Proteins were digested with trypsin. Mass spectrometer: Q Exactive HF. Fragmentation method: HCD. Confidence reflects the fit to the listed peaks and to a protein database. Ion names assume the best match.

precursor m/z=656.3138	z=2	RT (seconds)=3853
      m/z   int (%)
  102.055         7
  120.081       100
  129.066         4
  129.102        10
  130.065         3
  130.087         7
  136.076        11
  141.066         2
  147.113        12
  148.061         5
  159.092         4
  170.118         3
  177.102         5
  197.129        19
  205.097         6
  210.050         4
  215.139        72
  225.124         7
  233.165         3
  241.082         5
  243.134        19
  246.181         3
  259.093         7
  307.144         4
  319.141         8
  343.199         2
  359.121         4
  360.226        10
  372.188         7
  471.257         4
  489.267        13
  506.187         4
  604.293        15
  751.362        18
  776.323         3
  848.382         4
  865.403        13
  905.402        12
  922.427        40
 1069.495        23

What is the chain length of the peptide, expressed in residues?
11 amino acid residues.

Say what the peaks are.
147.113,y1
246.181,y2
360.226,y3
489.267,y4
604.293,y5
751.362,y6
865.403,y7
922.427,y8
1069.495,y9
243.134,b2
129.102,y1-H2O
130.087,y1-NH3
343.199,y3-NH3
471.257,y4-H2O
848.382,y7-NH3
905.402,y8-NH3
225.124,b2-H2O
372.188,b3-H2O
102.055,a1
215.139,a2
177.102,internal FG-CO
205.097,internal FG
319.141,internal FGN
359.121,internal DEN
506.187,internal NFDE
120.081,immonium F

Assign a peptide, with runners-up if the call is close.
ELFGNFDENVK - 99%

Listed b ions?
b2.